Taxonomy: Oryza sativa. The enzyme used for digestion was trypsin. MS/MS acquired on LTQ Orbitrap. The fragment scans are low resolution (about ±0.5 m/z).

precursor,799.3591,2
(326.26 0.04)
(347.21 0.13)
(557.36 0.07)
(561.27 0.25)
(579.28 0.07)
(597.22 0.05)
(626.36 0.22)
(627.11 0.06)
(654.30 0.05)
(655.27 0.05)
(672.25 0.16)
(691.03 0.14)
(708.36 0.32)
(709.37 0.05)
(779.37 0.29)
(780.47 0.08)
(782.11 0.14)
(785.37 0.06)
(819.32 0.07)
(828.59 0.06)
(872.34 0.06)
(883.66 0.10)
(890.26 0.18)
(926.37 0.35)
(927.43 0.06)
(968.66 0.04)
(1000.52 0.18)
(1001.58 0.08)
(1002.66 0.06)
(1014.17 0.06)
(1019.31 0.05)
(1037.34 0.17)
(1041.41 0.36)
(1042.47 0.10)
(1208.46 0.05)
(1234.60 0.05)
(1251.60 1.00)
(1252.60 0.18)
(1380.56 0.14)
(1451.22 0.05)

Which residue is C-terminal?
K, lysine.

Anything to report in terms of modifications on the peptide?
Yes, the peptide carries carbamidomethylation on C2.

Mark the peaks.
y5+ 561.27; y6+ 708.36; y7+ 779.37; y8+ 926.37; y9+ 1041.41; y11+ 1251.60; y11++ 626.36; y12+ 1380.56; y12++ 691.03; b3+ 347.21; b5+ 557.36; b6+ 672.25; b7+ 819.32; b8+ 890.26; b9+ 1037.34; b11+ 1208.46; y11-NH3+ 1234.60; b6-H2O+ 654.30; b8-H2O+ 872.34; b9-H2O+ 1019.31; y6+ iso1 709.37; y7+ iso1 780.47; y8+ iso1 927.43; y9+ iso1 1042.47; y11+ iso1 1252.60

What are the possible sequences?
1. GC[Carbamidomethyl]EPIDFAFGNGWK: 0.99

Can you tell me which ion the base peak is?
The peak at m/z 1251.60 is assigned to y11+, which represents the last 11 residues (PIDFAFGNGWK), charge 1+.

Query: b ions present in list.
b3, b5, b6, b7, b8, b9 and b11.

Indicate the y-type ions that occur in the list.
y5, y6, y7, y8, y9, y11 and y12.